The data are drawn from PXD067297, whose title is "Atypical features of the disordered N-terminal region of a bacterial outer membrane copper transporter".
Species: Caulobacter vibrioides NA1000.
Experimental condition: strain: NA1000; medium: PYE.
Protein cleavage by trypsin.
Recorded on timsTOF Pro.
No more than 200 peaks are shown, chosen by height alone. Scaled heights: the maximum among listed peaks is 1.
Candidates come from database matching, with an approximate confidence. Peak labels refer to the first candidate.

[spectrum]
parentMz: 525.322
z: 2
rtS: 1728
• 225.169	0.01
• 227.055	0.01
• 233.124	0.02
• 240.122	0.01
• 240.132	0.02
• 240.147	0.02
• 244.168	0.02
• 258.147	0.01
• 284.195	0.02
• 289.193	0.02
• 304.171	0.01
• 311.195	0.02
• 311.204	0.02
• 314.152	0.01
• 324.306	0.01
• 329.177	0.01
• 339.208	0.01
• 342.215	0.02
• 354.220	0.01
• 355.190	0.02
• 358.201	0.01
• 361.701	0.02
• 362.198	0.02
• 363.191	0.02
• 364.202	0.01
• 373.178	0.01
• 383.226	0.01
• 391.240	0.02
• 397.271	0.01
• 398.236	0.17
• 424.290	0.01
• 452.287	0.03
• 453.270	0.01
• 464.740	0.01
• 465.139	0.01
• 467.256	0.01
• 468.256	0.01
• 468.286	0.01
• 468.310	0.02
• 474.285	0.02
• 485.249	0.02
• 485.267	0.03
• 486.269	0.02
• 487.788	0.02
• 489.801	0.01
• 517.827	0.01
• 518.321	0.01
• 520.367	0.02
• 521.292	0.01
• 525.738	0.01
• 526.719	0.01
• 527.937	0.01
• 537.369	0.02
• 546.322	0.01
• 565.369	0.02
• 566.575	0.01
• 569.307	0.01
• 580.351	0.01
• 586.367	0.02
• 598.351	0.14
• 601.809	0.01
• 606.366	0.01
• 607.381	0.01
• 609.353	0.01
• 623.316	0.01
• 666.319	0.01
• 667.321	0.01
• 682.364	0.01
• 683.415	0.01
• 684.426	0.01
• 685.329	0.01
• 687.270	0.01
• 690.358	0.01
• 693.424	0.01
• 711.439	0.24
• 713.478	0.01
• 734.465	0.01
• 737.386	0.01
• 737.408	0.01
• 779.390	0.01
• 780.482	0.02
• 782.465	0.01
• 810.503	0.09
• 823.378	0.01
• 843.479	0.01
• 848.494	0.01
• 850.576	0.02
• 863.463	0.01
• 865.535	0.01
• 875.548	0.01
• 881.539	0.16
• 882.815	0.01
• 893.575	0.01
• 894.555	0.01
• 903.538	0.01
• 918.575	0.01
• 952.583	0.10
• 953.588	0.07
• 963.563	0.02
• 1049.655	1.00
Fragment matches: 244.168 y2, 398.236 y4, 485.267 y5, 598.351 y6, 711.439 y7, 810.503 y8, 881.539 y9, 952.583 y10, 240.132 b3, 339.208 b4, 452.287 b5, 565.369 b6, 903.538 b10, 467.256 y5-H2O, 580.351 y6-H2O, 693.424 y7-H2O, 468.286 y10-NH3^2, 311.204 a4, 424.290 a5, 537.369 a6, 284.195 int AVL, 953.588 y10 M+1
Hits:
* PAAVLLSPGPK (99%)
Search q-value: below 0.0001
Taxon: Caulobacter vibrioides
Neutral mass: 1048.629 Da
Order not shown by the fragments: P8-G9